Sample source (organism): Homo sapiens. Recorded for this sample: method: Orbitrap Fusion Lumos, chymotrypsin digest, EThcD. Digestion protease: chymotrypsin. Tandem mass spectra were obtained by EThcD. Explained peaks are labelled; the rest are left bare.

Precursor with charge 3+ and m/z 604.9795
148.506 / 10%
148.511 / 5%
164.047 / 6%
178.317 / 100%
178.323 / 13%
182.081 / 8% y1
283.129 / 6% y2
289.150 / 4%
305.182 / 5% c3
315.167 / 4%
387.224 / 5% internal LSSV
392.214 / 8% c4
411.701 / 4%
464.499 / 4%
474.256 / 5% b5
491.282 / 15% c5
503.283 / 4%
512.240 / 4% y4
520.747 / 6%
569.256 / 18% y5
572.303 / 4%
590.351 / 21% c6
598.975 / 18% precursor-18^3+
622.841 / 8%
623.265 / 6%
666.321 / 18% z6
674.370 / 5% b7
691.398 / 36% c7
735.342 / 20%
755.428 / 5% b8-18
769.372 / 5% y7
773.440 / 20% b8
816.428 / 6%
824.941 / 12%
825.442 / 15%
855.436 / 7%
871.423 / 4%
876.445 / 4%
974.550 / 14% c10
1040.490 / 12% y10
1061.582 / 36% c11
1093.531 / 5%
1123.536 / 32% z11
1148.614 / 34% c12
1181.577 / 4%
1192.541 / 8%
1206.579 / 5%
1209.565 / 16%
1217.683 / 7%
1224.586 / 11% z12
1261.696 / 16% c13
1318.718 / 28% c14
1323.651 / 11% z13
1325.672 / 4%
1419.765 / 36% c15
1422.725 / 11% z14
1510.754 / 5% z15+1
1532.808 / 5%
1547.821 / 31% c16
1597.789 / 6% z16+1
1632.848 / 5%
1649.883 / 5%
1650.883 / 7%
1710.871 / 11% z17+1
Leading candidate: SLSSVVTVPSSSLGTQTY
Chance of being right: 99%
Modified residues: none; Formula: C78H129N19O30; Mass error: +0.8 ppm; Bonds covered: 14 of 17; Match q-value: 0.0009; Observed mass: 1811.917 Da